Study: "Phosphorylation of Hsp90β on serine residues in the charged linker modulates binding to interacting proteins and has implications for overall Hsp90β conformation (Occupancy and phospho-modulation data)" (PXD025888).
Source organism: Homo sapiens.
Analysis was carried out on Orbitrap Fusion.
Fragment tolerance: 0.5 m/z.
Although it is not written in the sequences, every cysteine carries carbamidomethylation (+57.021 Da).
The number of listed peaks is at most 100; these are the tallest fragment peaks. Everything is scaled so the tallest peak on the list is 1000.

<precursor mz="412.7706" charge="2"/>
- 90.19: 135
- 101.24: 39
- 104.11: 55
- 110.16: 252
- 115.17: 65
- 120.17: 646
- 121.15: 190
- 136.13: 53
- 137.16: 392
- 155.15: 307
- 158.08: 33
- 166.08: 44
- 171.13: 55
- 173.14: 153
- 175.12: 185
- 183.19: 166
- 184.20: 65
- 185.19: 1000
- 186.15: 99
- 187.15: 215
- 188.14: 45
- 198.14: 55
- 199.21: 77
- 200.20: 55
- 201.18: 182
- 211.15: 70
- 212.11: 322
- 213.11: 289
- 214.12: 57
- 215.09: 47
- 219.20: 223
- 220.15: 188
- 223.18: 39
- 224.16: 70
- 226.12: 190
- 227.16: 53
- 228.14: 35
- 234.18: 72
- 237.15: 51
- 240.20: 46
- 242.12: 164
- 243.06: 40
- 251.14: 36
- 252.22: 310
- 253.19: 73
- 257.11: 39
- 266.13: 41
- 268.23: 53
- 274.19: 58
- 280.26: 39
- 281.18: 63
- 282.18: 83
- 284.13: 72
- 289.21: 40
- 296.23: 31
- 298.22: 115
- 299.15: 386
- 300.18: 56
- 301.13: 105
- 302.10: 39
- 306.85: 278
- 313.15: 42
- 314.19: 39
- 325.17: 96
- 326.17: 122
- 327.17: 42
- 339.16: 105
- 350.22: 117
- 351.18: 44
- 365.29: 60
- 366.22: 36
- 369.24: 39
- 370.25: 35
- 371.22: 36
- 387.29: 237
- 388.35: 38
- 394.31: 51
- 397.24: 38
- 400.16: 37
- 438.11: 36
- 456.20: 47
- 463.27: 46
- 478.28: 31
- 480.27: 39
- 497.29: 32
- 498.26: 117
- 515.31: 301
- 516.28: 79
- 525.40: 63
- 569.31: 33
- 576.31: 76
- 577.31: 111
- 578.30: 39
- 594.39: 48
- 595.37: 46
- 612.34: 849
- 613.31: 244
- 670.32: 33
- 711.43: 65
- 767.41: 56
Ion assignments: 175.12 = y1 +R; 274.19 = y2 +V; 387.29 = y3 +L; 515.31 = y4 +Q; 612.34 = y5 +P; 306.85 = y5^2; 711.43 = y6 +V; 213.11 = b2 +LV; 158.08 = y1-NH3; 257.11 = y2-NH3; 369.24 = y3-H2O; 498.26 = y4-NH3; 185.19 = a2; 282.18 = a3; 388.35 = y3 iso1; 516.28 = y4 iso1; 613.31 = y5 iso1
Best hit: LVPQLVR [0.90]; IVSISLGK(+8.01) [0.05]
The evidence is split between these peptides.
PTMs: none; Molecular formula: C38H69N11O9; Precursor mass error: -1.6 ppm; Explained intensity: 33%; Precursor neutral mass: 823.527 Da; Residues the ladder does not order: none